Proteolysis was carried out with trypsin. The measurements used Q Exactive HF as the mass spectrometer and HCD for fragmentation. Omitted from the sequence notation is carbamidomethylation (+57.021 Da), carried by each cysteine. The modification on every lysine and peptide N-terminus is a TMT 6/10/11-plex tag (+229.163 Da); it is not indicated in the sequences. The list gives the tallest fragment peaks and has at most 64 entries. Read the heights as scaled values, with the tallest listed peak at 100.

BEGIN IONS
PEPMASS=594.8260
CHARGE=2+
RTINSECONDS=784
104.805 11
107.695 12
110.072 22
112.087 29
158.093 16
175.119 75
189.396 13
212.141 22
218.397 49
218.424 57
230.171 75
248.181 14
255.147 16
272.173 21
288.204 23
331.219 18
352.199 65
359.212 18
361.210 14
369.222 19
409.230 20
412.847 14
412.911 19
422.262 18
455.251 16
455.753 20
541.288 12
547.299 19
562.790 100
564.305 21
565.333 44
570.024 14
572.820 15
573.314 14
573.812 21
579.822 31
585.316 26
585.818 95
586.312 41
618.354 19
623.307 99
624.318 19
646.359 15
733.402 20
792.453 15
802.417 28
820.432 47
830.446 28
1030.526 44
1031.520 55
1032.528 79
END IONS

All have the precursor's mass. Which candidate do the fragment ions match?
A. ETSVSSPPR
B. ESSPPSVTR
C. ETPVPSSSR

The answer is A.

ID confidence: very high, 99%
What each peak is: 112.087 is R-17 immonium, 158.093 is y1-17, 175.119 is y1, 230.171 is intact tag, 255.147 is y2-17, 272.173 is y2, 331.219 is a1, 352.199 is y3-17, 359.212 is b1, 369.222 is y3, 547.299 is b3, 585.818 is precursor-18^2+, 586.312 is precursor-17^2+, 646.359 is b4, 733.402 is b5, 802.417 is b6-18, 820.432 is b6, 830.446 is y8